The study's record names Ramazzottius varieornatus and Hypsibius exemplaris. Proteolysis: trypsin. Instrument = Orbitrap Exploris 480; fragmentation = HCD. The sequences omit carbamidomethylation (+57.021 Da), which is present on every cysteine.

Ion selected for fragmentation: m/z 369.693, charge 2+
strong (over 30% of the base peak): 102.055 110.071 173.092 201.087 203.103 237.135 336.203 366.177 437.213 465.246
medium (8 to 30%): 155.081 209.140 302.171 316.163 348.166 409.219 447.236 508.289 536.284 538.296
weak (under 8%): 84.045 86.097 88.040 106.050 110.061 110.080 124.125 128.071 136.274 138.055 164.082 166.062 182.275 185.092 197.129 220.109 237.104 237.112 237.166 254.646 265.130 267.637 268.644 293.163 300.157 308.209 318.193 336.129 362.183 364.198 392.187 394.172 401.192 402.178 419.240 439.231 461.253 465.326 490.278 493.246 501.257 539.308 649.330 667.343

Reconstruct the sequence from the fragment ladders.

The precursor at m/z 369.693 with charge 2+ has a neutral mass of 737.371 Da.

y fragments, read from the C-terminus, starting with one water and one proton (19.018):
y1 106.050: +87.032 = S
y2 203.103: +97.053 = P
y3 302.171: +99.068 = V
y4 439.231: +137.060 = H
y5 538.296: +99.065 = V
y6 667.343: +129.047 = E
From the final y ion to the whole peptide (MH+): 71.04 = A

b ions: N-terminus first, starting mass one proton (1.007):
b2 201.087: +200.080 = possibly A + E
b3 300.157: +99.070 = V
b4 437.213: +137.056 = H
b5 536.284: +99.071 = V
Remainder from the last b ion to MH+ minus water: 184.08 = possibly P + S

Matched to AEVHVPS, 737.371 Da calc.

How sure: almost certain
Fragment assignments:
- 106.050: y1 +S
- 203.103: y2 +P
- 302.171: y3 +V
- 439.231: y4 +H
- 538.296: y5 +V
- 667.343: y6 +E
- 201.087: b2 +AE
- 300.157: b3 +V
- 437.213: b4 +H
- 536.284: b5 +V
- 268.644: b5^2
- 88.040: y1-H2O
- 185.092: y2-H2O
- 649.330: y6-H2O
- 173.092: a2
- 409.219: a4
- 508.289: a5
- 197.129: VP internal
- 209.140: VH-CO internal
- 237.135: VH internal
- 336.203: VHV internal
- 348.166: EVH-H2O internal
- 366.177: EVH internal
- 465.246: EVHV internal
- 84.045: imm E-H2O
- 102.055: imm E
- 110.071: imm H